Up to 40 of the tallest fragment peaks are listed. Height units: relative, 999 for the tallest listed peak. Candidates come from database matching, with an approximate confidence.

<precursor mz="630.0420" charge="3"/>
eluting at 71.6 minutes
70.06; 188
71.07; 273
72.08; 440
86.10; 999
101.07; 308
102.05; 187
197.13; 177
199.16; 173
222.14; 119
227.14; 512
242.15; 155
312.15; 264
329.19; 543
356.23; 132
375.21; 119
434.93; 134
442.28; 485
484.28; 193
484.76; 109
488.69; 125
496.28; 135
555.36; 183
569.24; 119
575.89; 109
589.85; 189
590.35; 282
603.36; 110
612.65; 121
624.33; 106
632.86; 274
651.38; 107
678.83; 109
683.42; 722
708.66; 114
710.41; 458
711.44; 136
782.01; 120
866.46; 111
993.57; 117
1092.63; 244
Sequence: LLLEAGIPEGVLQLLPGR
How sure: 90%
Monoisotopic mass: 1887.1193 Da
Error: -8.0 ppm
Bond coverage: 8 of 17
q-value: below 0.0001
From protein: Bifunctional protein PutA (putA, Q88D80)
Residues: 815-832
Species: Pseudomonas putida
Residues the ladder does not order: L1-E4, A5-I7, P8-G10, P16-R18
Fragment assignments:
329.19: y3
442.28: y4
555.36: y5
683.42: y6
589.85: y11(2+)
710.41: y14(2+)
993.57: b10
1092.63: b11
242.15: LQ internal
70.06: P immonium
72.08: V immonium
86.10: L/I immonium

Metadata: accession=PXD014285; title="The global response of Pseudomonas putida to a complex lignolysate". The sample was obtained from Pseudomonas putida KT2440. Pseudomonas putida KT2440 was grown on a lignin-derived liquor from sorghum biomass (BCD liquor) and on a model aromatic compound to compare global protein responses. Proteomics of cell pellets was compared across culture conditions and growth times. Conditions of this sample: strain: KT2440; material: cell pellet; time: 10 hours. Proteins were cut into peptides with trypsin. Instrument: 6550 iFunnel Q-TOF LC/MS.